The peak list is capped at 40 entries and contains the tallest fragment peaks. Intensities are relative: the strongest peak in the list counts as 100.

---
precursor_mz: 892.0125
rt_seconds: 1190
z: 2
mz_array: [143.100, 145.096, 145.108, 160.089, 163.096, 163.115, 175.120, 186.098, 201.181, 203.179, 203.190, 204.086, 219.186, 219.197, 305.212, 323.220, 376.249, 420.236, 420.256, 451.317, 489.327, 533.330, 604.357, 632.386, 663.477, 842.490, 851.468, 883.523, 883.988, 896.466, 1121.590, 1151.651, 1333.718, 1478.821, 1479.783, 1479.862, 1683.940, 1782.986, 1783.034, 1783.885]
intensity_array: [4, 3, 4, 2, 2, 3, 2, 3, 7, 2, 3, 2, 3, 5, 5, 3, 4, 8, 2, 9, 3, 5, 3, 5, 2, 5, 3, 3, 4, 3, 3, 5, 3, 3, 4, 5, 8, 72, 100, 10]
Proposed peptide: (itraq8)-DLVALAGGHTIGQAR
Conf.: 0.90
PTMs: an iTRAQ 8-plex tag on the N-terminus | Mass error: +2.8 ppm | Backbone bonds with an ion: 5 of 14 | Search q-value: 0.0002 | Order not shown by the fragments: A4-A6, G7-A14
Labelled peaks:
175.12: y1
305.21: cleaved tag
420.24: b1
533.33: b2
632.39: b3
896.47: y9

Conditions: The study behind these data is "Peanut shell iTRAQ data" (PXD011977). The sample originates from Arachis hypogaea. Recorded for this sample: run type: fraction series; material: shell; extract: high-pH reversed-phase peptide fraction; itraq channels: mixed treatment conditions. The enzyme used for digestion was trypsin. The mass spectrometer used for acquisition was TripleTOF 5600.